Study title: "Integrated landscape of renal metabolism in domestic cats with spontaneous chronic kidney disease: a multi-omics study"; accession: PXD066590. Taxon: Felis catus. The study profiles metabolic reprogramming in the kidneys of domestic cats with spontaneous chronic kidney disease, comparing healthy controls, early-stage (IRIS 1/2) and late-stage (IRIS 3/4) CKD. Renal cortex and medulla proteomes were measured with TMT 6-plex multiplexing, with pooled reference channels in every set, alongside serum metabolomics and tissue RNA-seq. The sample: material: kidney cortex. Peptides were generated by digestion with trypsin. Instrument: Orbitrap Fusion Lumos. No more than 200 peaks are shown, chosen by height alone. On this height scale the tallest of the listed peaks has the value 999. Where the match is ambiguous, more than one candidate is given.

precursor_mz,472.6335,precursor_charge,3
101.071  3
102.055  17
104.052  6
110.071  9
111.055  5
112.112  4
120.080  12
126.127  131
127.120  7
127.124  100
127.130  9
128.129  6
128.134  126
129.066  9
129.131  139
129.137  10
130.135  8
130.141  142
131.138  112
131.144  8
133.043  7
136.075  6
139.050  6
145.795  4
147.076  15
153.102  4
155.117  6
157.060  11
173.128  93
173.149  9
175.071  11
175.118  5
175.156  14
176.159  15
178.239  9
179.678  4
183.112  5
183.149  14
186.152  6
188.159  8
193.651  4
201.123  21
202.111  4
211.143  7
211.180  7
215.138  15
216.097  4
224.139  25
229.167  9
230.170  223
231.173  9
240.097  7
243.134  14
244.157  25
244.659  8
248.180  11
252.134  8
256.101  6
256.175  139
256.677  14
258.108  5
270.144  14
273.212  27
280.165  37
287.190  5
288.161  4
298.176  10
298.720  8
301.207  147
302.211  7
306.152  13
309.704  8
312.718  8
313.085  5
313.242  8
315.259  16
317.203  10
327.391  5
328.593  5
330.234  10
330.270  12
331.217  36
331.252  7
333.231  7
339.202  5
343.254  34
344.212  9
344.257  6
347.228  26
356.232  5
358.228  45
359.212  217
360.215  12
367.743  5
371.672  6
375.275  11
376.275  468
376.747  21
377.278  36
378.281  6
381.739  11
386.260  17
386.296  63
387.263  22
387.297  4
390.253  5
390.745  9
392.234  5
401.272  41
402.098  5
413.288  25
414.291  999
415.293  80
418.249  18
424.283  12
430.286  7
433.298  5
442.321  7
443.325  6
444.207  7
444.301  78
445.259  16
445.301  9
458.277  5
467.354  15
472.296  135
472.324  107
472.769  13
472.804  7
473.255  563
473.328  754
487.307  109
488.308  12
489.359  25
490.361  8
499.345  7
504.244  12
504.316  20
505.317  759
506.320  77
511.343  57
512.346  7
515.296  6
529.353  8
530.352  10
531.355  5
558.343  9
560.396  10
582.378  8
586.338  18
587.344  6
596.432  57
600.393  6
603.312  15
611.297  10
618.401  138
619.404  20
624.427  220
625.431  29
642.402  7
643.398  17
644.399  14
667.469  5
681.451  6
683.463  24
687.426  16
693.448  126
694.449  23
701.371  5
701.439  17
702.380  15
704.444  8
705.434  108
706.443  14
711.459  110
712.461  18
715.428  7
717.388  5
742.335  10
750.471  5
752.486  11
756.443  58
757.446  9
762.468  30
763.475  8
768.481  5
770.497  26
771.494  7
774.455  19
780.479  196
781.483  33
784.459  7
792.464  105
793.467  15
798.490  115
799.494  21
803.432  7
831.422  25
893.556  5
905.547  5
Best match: (+229.16)-ALPLSSLEK(+229.16) - 99%
Chemical formula: C59[13C]8H116N12[15N]2O18 | Theoretical neutral mass: 1414.8801 Da | Precursor error: -1.0 ppm | Bonds covered: 8 of 8 | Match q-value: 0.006 | Protein match: Long-chain-fatty-acid--CoA ligase ACSBG1 (ACSBG1, A0ABI7Z3X1) | Peptide ends: one end was not made by the enzyme
Assignments: 102.055 E immonium, 126.127 tag reporter, 127.120 tag reporter, 127.124 tag reporter, 127.130 tag reporter, 128.129 tag reporter, 128.134 tag reporter, 129.131 tag reporter, 129.137 tag reporter, 130.135 tag reporter, 130.141 tag reporter, 131.138 tag reporter, 131.144 tag reporter, 147.076 int. SS-CO, 157.060 int. SS-H2O, 173.128 int. LS-CO, 175.071 int. SS, 183.112 int. LS-H2O, 183.149 int. LP-CO, 201.123 int. LS, 211.143 int. LP, 215.138 int. LE-CO, 230.170 whole tag, 231.173 whole tag isotope, 243.134 int. LE, 244.157 y2-H2O++, 244.659 y2-H2O++ isotope, 273.212 a1+, 280.165 int. PLS-H2O, 298.176 int. PLS, 301.207 b1+, 302.211 b1+ isotope, 309.704 y3++, 344.212 y4-H2O++, 376.275 y1+, 377.278 y1+ isotope, 378.281 y1+ 2nd isotope, 386.296 a2+, 387.297 a2+ isotope, 414.291 b2+, 415.293 b2+ isotope, 487.307 y2-H2O+, 488.308 y2-H2O+ isotope, 505.317 y2+, 506.320 y2+ isotope, 511.343 b3+, 512.346 b3+ isotope, 558.343 y8++, 596.432 a4+, 600.393 y3-H2O+, 618.401 y3+, 619.404 y3+ isotope, 624.427 b4+, 625.431 b4+ isotope, 683.463 a5+, 687.426 y4-H2O+, 693.448 b5-H2O+, 694.449 b5-H2O+ isotope, 705.434 y4+, 706.443 y4+ isotope, 711.459 b5+, 712.461 b5+ isotope, 770.497 a6+, 771.494 a6+ isotope, 774.455 y5-H2O+, 780.479 b6-H2O+, 781.483 b6-H2O+ isotope, 792.464 y5+, 793.467 y5+ isotope, 798.490 b6+, 799.494 b6+ isotope, 893.556 b7-H2O+, 905.547 y6+